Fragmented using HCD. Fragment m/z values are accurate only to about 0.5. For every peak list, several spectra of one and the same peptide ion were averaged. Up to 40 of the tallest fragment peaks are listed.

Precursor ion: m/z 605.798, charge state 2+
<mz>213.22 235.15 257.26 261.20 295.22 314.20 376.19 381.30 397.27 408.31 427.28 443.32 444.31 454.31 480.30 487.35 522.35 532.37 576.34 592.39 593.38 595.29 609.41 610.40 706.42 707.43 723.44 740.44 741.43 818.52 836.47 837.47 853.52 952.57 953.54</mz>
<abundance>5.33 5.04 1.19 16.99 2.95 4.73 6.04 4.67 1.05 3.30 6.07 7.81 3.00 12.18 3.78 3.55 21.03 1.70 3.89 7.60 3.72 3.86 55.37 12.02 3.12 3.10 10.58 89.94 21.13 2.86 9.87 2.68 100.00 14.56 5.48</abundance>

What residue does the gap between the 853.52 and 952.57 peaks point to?
The gap comes to 99.05. The residue that fits is valine (V), residue mass 99.07.

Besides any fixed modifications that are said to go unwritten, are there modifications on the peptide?
No reportable modification.

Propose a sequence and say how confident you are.
  SGNVLMSFNNK	very strong, 99%

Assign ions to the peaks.
261.20  y2 +NK
522.35  y4 +FN
609.41  y5 +S
740.44  y6 +M
853.52  y7 +L
427.28  y7^2+
952.57  y8 +V
836.47  b8
592.39  y5-NH3
723.44  y6-NH3
454.31  b5-NH3
818.52  b8-H2O
443.32  a5
593.38  y5-NH3 iso1
610.40  y5 iso1
741.43  y6 iso1
837.47  b8 iso1
953.54  y8 iso1

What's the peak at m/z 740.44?
That peak, m/z 740.44, is y6: the last 6 residues (MSFNNK), charge 1+.